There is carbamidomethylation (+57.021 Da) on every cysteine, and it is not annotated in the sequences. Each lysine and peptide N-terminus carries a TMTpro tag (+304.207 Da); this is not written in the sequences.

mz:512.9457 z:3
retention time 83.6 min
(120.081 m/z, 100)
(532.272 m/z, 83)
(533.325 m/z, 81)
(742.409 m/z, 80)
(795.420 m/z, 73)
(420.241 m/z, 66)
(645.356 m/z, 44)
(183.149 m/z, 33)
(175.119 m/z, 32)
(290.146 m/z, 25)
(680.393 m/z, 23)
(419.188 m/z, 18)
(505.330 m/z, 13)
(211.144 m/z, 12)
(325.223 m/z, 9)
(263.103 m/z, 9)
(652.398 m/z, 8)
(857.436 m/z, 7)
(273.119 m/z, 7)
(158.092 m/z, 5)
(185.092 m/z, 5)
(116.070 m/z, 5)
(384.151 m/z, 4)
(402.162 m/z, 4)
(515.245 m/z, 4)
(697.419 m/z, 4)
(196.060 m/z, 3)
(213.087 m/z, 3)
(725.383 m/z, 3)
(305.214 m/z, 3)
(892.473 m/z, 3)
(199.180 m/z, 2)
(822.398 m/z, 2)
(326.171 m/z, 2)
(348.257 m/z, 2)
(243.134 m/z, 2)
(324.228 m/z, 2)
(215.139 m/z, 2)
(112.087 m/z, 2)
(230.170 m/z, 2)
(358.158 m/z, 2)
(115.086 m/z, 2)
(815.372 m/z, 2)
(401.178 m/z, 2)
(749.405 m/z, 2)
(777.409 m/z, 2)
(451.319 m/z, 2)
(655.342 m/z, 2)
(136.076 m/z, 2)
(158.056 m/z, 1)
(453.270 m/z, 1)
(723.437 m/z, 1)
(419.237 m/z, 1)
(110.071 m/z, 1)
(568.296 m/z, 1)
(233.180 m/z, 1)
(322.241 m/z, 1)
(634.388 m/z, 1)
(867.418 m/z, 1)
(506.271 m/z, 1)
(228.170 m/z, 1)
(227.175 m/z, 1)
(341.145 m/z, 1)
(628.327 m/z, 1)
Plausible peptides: {"DLFDPIIEDR": "secure"}
Modified residues: only the fixed ones
Formula: C63[13C]7H110N14[15N]2O22
Precursor mass error: -0.2 ppm
Explained intensity: 93%
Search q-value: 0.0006
From protein: Creatine kinase B-type (Ckb, P07335)
Protein positions: 87-96
Protein's organism: Rattus norvegicus
What each peak is: imm(F) 120.08, y4 532.27, b2 533.33, y6 742.41, b4 795.42, b1 420.24, y5 645.36, int PI-CO 183.15, y1 175.12, y2 290.15, b3 680.39, y3 419.19, a2 505.33, int PI 211.14, int FD 263.10, a3 652.40, y7 857.44, y2-NH3 273.12, y1-NH3 158.09, int DP-CO 185.09, y3-NH3 402.16, y4-NH3 515.25, int DP 213.09, y6-NH3 725.38, whole tag 305.21, b5 892.47, int II-CO 199.18, int DPI 326.17, int IE 243.13, int PII 324.23, int IE-CO 215.14, imm(R-NH3) 112.09, int IED 358.16, y3-H2O 401.18, b4-H2O 777.41, int PIIE 453.27, int PIIED 568.30, int II 227.18, y5-NH3 628.33

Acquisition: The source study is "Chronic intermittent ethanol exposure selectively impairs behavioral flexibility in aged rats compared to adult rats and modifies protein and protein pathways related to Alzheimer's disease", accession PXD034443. The sample material stems from Rattus norvegicus. Conditions of this sample: material: hippocampus; time: aged (70 weeks old at start); tmt mix: ethanol gavage and water gavage rats; fraction: 19. Digested with trypsin. Mass spectrometer used: Q Exactive HF.